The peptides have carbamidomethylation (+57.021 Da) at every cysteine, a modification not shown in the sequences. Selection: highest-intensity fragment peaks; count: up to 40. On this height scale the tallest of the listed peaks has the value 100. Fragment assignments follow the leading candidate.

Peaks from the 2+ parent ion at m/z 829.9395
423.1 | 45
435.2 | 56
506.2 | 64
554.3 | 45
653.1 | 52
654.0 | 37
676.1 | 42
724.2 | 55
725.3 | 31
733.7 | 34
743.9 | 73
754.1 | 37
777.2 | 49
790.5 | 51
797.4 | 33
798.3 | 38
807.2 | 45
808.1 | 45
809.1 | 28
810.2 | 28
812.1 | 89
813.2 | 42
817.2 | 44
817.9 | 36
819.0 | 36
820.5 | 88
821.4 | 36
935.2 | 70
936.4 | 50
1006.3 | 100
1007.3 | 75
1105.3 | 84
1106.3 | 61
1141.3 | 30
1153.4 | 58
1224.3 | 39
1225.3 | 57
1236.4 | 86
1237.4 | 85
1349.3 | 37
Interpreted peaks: 435.2 -> y3 +PYR, 506.2 -> y4 +A, 676.1 -> y6 +GI, 777.2 -> y7 +T, 935.2 -> y9 +TG, 1006.3 -> y10 +A, 1105.3 -> y11 +V, 1236.4 -> y12 +M, 1349.3 -> y13 +I, 743.9 -> y14^2 +H, 423.1 -> b4, 554.3 -> b5 +M, 653.1 -> b6 +V, 724.2 -> b7 +A, 1153.4 -> b12, 1224.3 -> b13 +A, 820.5 -> precursor-H2O^2, 725.3 -> b7+i, 936.4 -> y9+i, 1007.3 -> y10+i, 1106.3 -> y11+i
Candidates, best first:
- ATHIMVATGTGIAPYR: 0.99
PTMs: none
Explained intensity: 60%
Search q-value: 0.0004
Measured neutral mass: 1657.864 Da

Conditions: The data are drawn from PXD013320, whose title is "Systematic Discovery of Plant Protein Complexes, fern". The sample originates from Ceratopteris richardii. Conditions of this sample: run type: fraction series; material: frond extract; extract: native extract, size exclusion chromatography. Proteolysis was carried out with trypsin. The data come from Orbitrap Fusion. Fragment tolerance: 0.5 m/z.